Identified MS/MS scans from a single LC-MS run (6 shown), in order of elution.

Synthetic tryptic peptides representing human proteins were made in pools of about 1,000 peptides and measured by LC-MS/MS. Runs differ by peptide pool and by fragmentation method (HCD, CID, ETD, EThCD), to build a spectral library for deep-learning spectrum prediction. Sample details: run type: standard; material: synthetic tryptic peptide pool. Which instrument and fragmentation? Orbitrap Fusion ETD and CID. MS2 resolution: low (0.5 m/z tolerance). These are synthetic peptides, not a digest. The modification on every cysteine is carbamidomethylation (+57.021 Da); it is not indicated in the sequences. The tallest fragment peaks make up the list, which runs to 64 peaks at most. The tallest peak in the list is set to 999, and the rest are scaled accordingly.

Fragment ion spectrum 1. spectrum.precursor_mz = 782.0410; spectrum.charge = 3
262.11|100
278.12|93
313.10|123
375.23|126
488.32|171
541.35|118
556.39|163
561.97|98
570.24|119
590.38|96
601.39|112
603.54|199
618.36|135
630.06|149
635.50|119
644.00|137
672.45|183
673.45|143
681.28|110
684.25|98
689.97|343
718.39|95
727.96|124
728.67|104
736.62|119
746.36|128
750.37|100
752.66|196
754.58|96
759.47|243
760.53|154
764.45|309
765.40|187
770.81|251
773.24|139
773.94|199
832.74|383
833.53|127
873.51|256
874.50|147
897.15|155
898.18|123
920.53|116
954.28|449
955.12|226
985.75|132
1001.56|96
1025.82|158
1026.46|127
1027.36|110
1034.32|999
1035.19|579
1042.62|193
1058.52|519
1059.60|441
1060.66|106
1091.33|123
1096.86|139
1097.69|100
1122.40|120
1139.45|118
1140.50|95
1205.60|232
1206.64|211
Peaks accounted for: 262.11 -> y2 | 278.12 -> b2 | 375.23 -> y3 | 488.32 -> y4 | 570.24 -> b9(2+) | 601.39 -> y5 | 603.54 -> y11(2+) | 644.00 -> b10(2+) | 672.45 -> y6 | 681.28 -> b5 | 689.97 -> y18(3+) | 736.62 -> b12(2+) | 752.66 -> y14(2+) | 759.47 -> y7 | 760.53 -> y7 M+1 | 832.74 -> y15(2+) | 873.51 -> y8 | 874.50 -> y8 M+1 | 897.15 -> y16(2+) | 954.28 -> y17(2+) | 985.75 -> b17(2+) | 1001.56 -> y9 | 1026.46 -> b8 | 1034.32 -> y18(2+) | 1058.52 -> y10 | 1059.60 -> y10 M+1 | 1091.33 -> y19(2+) | 1122.40 -> b9-NH3 | 1139.45 -> b9 | 1140.50 -> b9 M+1 | 1205.60 -> y11 | 1206.64 -> y11 M+1
Sequence: YNCNECGKIFGQNSALLIDK
Match confidence: confident, 99%
Modified residues: only the fixed ones; Formula: C100H158N28O33S2; Precursor mass error: +1.0 ppm

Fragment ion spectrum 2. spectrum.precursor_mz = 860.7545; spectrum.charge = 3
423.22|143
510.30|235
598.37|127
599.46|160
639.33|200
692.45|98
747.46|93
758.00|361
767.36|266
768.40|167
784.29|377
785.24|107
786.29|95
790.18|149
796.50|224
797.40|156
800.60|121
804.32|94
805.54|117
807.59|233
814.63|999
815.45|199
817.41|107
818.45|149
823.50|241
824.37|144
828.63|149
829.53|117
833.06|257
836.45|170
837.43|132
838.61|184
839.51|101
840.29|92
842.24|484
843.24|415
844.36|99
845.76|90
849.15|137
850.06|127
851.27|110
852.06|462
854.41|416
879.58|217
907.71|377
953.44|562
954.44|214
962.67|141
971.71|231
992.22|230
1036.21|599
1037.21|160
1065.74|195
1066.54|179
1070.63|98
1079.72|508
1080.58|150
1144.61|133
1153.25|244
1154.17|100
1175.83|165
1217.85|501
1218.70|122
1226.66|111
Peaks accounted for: 423.22 -> y3 | 510.30 -> y4 | 598.37 -> b5 | 599.46 -> b10(2+) or y10(2+) | 639.33 -> y5 | 692.45 -> y12(2+) or b12(2+) | 758.00 -> b13(2+) | 767.36 -> y6 | 768.40 -> y6 M+1 | 805.54 -> b14-H2O(2+) or b7-H2O | 814.63 -> b14(2+) | 823.50 -> b7 | 824.37 -> b7 M+1 | 854.41 -> y7 | 879.58 -> y15(2+) | 907.71 -> b16(2+) | 953.44 -> y8 | 954.44 -> y8 M+1 | 962.67 -> b17-H2O(2+) | 971.71 -> b17(2+) | 992.22 -> y17(2+) | 1036.21 -> b18(2+) | 1065.74 -> y18(2+) | 1066.54 -> y9 | 1079.72 -> b19(2+) | 1153.25 -> b20(2+) | 1217.85 -> b21(2+)
Sequence: SHLIFPQPNYADMLVSQESFEK
Match confidence: confident, 99%
Modified residues: none; Formula: C117H174N28O36S; Precursor mass error: +2.0 ppm

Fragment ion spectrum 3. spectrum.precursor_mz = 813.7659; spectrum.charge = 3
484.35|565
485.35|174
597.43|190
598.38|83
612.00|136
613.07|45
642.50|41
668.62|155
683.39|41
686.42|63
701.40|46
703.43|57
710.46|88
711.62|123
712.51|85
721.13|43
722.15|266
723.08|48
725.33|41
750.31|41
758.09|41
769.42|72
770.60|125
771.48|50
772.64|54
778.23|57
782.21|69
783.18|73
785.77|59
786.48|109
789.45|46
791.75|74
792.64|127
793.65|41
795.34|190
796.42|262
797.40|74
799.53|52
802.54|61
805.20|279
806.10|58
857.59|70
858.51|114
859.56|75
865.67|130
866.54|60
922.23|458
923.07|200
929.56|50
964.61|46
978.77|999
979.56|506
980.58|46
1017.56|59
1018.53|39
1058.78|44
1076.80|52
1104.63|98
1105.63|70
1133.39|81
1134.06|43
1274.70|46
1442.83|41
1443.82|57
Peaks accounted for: 484.35 -> y4 | 485.35 -> y4 M+1 | 597.43 -> y5 | 598.38 -> y5 M+1 | 612.00 -> b11(2+) | 668.62 -> b12(2+) | 710.46 -> y6 | 711.62 -> b13(2+) | 789.45 -> b7-NH3 | 857.59 -> y7 | 865.67 -> b15(2+) | 922.23 -> b16(2+) | 978.77 -> b17(2+) | 1017.56 -> y8 | 1018.53 -> y8 M+1 | 1076.80 -> b19(2+) | 1104.63 -> y9 | 1105.63 -> y9 M+1 | 1133.39 -> b20(2+) or y20-H2O(2+)
Sequence: RHLSQSPDTEALSCFLIPVLR
Match confidence: confident, 99%
Modified residues: only the fixed ones; Formula: C107H175N31O32S; Precursor mass error: +0.8 ppm

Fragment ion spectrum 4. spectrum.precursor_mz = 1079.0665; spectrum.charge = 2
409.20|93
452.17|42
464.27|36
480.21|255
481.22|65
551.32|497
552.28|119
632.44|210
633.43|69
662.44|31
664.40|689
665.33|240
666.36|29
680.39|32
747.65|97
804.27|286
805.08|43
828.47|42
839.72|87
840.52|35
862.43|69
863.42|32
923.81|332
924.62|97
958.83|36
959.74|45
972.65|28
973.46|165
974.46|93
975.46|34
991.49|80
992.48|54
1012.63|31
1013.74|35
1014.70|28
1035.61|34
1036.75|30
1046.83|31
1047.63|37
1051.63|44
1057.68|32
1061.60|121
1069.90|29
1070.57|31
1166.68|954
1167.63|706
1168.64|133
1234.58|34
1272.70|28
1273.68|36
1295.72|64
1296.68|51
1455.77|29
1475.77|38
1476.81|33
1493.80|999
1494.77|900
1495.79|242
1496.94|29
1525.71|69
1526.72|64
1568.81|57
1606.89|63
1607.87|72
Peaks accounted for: 409.20 -> b4 | 452.17 -> a5 | 464.27 -> y4 | 480.21 -> b5 | 481.22 -> b5 M+1 | 551.32 -> b6 | 552.28 -> b6 M+1 | 632.44 -> y6 | 633.43 -> y6 M+1 | 664.40 -> b7 | 665.33 -> b7 M+1 | 747.65 -> y15(2+) | 804.27 -> y16(2+) | 828.47 -> y8 | 839.72 -> y17(2+) | 862.43 -> b9 | 863.42 -> b9 M+1 | 923.81 -> y19(2+) | 973.46 -> b10-H2O | 991.49 -> b10 | 992.48 -> b10 M+1 | 1012.63 -> y10 | 1051.63 -> y11-H2O | 1166.68 -> y12 | 1167.63 -> y12 M+1 | 1295.72 -> y13 | 1296.68 -> y13 M+1 | 1475.77 -> y15-H2O | 1493.80 -> y15 | 1494.77 -> y15 M+1 | 1525.71 -> b16 | 1526.72 -> b16 M+1 | 1606.89 -> y16 | 1607.87 -> y16 M+1
Sequence: (pyro)-QEAPAALPTEPGPSPVPAFLGK
Match confidence: confident, 99%
Modified residues: cyclisation to pyroglutamate on the N-terminus; Formula: C100H153N23O30; Precursor mass error: +1.4 ppm

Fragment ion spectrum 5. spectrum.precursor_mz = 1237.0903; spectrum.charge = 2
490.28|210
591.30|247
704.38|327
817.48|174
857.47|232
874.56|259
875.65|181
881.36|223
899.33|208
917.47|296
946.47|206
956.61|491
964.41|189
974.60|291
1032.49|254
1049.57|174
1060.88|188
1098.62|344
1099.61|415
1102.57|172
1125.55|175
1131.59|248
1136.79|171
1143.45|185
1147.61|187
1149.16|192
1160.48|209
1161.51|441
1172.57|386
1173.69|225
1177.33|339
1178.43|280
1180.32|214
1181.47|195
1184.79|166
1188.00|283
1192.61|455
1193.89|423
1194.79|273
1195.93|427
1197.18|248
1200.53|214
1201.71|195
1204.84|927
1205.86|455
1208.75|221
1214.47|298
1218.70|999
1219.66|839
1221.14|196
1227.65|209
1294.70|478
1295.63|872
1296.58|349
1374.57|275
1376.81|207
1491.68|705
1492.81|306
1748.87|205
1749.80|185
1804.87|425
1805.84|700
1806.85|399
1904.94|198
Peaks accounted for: 490.28 -> y4 | 591.30 -> y5 | 704.38 -> y6 | 817.48 -> y7 | 857.47 -> y8-NH3 | 874.56 -> y8 | 875.65 -> y8 M+1 | 964.41 -> b9-H2O | 1102.57 -> y10 | 1184.79 -> y21-H2O(2+) | 1193.89 -> y21(2+) | 1376.81 -> y12 | 1491.68 -> y13 | 1492.81 -> y13 M+1
Sequence: SIYMEASTVDCNDLGLLTFPAR
Match confidence: probable, 90%
Modified residues: only the fixed ones; Formula: C107H169N27O36S2; Precursor mass error: -0.2 ppm

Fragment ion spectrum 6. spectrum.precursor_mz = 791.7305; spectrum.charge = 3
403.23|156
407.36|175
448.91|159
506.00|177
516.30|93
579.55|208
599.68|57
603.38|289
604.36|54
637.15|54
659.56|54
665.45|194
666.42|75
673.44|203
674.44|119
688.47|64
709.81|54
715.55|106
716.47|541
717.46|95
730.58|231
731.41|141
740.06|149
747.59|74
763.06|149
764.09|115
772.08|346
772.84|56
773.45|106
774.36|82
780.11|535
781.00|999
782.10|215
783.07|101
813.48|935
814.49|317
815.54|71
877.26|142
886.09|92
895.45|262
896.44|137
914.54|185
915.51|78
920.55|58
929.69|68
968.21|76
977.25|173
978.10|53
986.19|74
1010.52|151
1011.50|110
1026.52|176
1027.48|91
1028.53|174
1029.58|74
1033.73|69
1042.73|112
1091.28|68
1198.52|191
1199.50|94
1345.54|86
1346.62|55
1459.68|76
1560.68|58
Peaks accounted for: 403.23 -> y3 | 407.36 -> y7(2+) | 516.30 -> y4 | 579.55 -> y10-H2O(2+) | 599.68 -> b11(2+) | 603.38 -> y5 | 604.36 -> y5 M+1 | 665.45 -> y12-H2O(2+) | 673.44 -> b12(2+) | 716.47 -> y6 | 717.46 -> y6 M+1 | 730.58 -> b13(2+) | 740.06 -> y13(2+) | 772.08 -> b14-H2O(2+) | 781.00 -> b14(2+) | 813.48 -> y7 | 814.49 -> y7 M+1 | 886.09 -> b16(2+) | 895.45 -> b8 | 896.44 -> b8 M+1 | 914.54 -> y8 | 915.51 -> y8 M+1 | 920.55 -> b17-H2O(2+) | 929.69 -> b17(2+) | 986.19 -> b18(2+) | 1010.52 -> y9-H2O | 1011.50 -> y9-H2O M+1 | 1026.52 -> b9 | 1027.48 -> b9 M+1 | 1028.53 -> y9 | 1029.58 -> y9 M+1 | 1033.73 -> b19-H2O(2+) | 1042.73 -> b19(2+) | 1198.52 -> b11 | 1199.50 -> b11 M+1 | 1345.54 -> b12 | 1346.62 -> b12 M+1 | 1459.68 -> b13 | 1560.68 -> b14
Sequence: DLDSHTLIMGDFNTPLSILDR
Match confidence: confident, 99%
Modified residues: none; Formula: C103H165N27O35S; Precursor mass error: +0.6 ppm